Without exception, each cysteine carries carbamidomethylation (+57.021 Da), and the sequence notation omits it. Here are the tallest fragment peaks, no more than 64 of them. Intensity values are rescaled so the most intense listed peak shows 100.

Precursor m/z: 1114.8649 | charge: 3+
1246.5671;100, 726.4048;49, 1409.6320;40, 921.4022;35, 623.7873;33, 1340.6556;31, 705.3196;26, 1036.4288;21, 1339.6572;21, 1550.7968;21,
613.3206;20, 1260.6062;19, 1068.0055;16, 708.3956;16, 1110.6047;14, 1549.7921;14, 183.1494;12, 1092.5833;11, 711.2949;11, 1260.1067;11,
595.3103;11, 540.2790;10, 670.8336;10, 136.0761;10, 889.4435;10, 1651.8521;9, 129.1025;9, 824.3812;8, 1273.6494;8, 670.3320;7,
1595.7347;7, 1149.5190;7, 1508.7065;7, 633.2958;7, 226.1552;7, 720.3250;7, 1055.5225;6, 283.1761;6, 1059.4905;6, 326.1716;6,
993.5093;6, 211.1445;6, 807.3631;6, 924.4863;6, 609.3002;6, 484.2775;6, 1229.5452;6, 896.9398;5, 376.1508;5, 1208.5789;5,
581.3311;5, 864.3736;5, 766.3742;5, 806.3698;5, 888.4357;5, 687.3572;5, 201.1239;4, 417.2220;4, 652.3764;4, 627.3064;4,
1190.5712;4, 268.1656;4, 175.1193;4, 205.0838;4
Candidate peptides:
1. TLSS[+79.9663]LELPSSLPVASGQSVYPLDGGSSSENQR: 0.40
2. TLS[+79.9663]SLELPSSLPVASGQSVYPLDGGSSSENQR: 0.30
3. T[+79.9663]LSSLELPSSLPVASGQSVYPLDGGSSSENQR: 0.30
Observed mass: 3341.573 Da
Annotation under the best match:
y12 1246.57
b7-H3PO4 726.40
y13 1409.63
y12(2+) 623.79
y13(2+) 705.32
y10 1036.43
b6-H3PO4 613.32
y25(2+)+i 1260.61
y21(2+) 1068.01
b11-H3PO4 1110.60
int LP-CO 183.15
b6 711.29
y25(2+) 1260.11
int PVASGQ 540.28
Y immonium 136.08
b7 824.38
y15 1595.73
y11 1149.52
y14 1508.71
y5 633.30
y6 720.33
y21-NH3(2+) 1059.49
int PLD 326.17
int LP 211.14
y7 807.36
b5-H3PO4 484.28
y12-NH3 1229.55
b11 1208.58
int PSSLPV 581.33
y8 864.37
b7-H2O 806.37
int LS 201.12
y3 417.22
b11-H2O 1190.57
int PVA 268.17
y1 175.12

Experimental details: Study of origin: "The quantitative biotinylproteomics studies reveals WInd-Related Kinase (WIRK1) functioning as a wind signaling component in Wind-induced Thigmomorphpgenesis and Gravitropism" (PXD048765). Sample source (organism): Arabidopsis thaliana. Sample conditions: material: aerial parts; treatment: wind 4 m/s for 5 min; genotype: MKK1-TurboID transgenic. Spectra from Orbitrap Fusion Lumos.